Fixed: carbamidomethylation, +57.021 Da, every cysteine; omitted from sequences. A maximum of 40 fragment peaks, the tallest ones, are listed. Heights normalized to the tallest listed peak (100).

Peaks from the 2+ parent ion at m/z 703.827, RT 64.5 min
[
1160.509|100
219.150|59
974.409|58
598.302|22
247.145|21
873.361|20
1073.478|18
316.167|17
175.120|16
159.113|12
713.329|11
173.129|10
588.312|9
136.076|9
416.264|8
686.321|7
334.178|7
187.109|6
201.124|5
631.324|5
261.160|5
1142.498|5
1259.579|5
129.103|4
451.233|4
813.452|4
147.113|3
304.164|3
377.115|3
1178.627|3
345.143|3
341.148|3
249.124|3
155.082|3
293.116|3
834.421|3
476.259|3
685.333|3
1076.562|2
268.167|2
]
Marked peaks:
ion	m/z
y1 +R	175.120
y2 +E	304.164
y3 +F	451.233
y4 +F	598.302
y5 +D	713.329
y6 +C	873.361
y7 +T	974.409
y8 +V	1073.478
y9 +S	1160.509
y10 +V	1259.579
b2 +FV	247.145
b3 +S	334.178
y9-H2O	1142.498
b3-H2O	316.167
a2	219.150
int VS-CO	159.113
int VT-CO	173.129
int VS	187.109
int VT	201.124
int TCD	377.115
Proposed peptide: FVSVTCDFFER (confidence 0.99)
Modifications: only the fixed ones
Theoretical neutral mass: 1405.6336 Da
Bonds covered: 10 of 10
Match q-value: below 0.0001
Protein match: Fetuin-B (FETUB, A0A6J2CI66)
Taxon: Zalophus californianus
Observed mass: 1405.639 Da

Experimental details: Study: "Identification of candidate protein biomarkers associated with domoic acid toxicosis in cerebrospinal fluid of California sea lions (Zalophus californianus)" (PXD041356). Source organism: Zalophus californianus. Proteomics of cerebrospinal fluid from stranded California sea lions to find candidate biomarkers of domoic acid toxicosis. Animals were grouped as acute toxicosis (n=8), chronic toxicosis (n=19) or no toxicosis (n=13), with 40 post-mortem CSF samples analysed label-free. Sample details: material: cerebrospinal fluid; setting: stranded animals in rehabilitation, collected post-mortem. The digesting enzyme was trypsin. Instrument used: Orbitrap Fusion Lumos.